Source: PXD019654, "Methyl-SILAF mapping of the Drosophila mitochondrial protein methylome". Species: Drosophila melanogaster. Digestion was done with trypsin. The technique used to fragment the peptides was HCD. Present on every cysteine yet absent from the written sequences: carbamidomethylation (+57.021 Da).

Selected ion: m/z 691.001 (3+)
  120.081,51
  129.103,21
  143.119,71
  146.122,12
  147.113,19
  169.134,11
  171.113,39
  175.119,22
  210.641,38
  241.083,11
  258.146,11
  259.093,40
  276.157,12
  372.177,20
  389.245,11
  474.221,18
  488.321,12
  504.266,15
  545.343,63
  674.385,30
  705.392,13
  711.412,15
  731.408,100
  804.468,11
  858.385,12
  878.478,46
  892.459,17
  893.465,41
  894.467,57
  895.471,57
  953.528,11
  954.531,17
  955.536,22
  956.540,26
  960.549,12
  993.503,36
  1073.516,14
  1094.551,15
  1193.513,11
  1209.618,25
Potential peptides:
#1 EESKETTATTDFGEGSLLR (near certain, 99%)
Chemical formula: C86H139N23O36 | Monoisotopic mass: 2069.9753 Da | Protein: Heat shock protein 75 kDa, mitochondrial (Trap1, A1Z6L9) | Protein positions: 545-563 | Observed mass: 2069.981 Da | Stretches of unproven order: S3-K4, E5-T9, S16-L18
Peaks accounted for:
120.081 → imm. F
175.119 → y(1)
241.083 → b(2)-18
258.146 → internal-KE
259.093 → b(2)
474.221 → b(4)
488.321 → y(4)
545.343 → y(5)
674.385 → y(6)
731.408 → y(7)
858.385 → b(8)-18
878.478 → y(8)
993.503 → y(9)
1094.551 → y(10)
1193.513 → b(11)